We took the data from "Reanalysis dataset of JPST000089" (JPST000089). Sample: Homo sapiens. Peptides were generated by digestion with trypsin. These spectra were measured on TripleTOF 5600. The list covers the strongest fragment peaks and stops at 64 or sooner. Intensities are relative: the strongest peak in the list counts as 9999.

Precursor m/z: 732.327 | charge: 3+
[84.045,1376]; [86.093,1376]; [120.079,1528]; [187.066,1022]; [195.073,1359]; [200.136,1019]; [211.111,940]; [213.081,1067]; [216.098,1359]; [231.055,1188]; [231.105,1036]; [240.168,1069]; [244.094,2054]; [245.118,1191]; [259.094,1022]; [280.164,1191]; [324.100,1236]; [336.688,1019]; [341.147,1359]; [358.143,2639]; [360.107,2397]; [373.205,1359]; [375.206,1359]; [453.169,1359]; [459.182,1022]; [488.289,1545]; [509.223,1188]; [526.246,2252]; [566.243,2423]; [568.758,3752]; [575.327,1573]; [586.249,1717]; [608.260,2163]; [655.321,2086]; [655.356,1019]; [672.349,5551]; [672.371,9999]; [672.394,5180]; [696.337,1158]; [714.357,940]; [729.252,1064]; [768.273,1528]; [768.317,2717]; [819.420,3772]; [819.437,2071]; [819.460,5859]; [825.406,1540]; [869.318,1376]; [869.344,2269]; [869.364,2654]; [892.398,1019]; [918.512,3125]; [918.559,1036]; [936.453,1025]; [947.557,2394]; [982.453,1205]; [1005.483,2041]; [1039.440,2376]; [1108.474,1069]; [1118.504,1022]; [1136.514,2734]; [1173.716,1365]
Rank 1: NENLDC[Carbamidomethyl]NSDSQVFPSLNNK, probable, 90%
Modifications: carbamidomethylation on C6; Elemental formula: C89H139N27O36S; Protein match: Transmembrane protein 87B (TMEM87B, Q96K49); Position in protein: 134-152; Taxon: Homo sapiens; Observed mass: 2193.959 Da
Fragment ions:
  375.21 y3
  488.29 y4
  575.33 y5
  672.37 y6
  336.69 y6++
  819.44 y7
  918.51 y8
  244.09 b2
  358.14 b3
  586.25 b5
  655.36 y6-NH3
  729.25 b6-NH3
  216.10 a2
  84.05 imm(E-H2O)
  120.08 imm(F)